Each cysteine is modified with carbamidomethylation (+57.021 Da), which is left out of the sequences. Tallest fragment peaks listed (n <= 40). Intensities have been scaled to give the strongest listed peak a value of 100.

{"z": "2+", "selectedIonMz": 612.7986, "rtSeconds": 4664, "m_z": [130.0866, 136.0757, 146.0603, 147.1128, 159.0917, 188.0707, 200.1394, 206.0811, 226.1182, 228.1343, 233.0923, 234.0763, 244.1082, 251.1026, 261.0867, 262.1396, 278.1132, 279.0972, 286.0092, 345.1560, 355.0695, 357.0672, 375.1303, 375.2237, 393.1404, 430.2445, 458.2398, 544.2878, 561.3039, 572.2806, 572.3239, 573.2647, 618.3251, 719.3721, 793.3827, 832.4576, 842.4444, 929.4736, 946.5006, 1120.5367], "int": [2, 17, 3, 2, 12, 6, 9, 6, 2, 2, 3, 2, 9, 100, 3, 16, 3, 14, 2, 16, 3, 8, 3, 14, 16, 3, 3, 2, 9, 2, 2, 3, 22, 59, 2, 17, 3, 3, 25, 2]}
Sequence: DYNITGWLDK
Certainty: near certain, 99%
Could also be: none close
Molecular formula: C56H81N13O18 | Error: +0.3 ppm | Explained intensity: 87% | Measured neutral mass: 1223.583 Da | Peptide ends: one end was not made by the enzyme
Annotated peaks:
- 130.0866: y(1)-NH3+
- 136.0757: imm(Y)
- 147.1128: y(1)+
- 159.0917: imm(W)
- 200.1394: int(NI-CO)
- 228.1343: int(NI)
- 244.1082: int(GW)
- 251.1026: a(2)+
- 261.0867: b(2)-H2O+
- 262.1396: y(2)+
- 278.1132: int(YN)
- 279.0972: b(2)+
- 345.1560: int(TGW)
- 375.1303: b(3)-H2O+
- 375.2237: y(3)+
- 393.1404: b(3)+
- 458.2398: int(ITGW)
- 561.3039: y(4)+
- 618.3251: y(5)+
- 719.3721: y(6)+
- 832.4576: y(7)+
- 929.4736: y(8)-NH3+
- 946.5006: y(8)+

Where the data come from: Sample origin: Mus musculus. Sample details: material: soleus muscle fiber sarcoplasm, laser-microdissected; extract: tryptic digest. The protease here was trypsin. Data acquired on Q Exactive.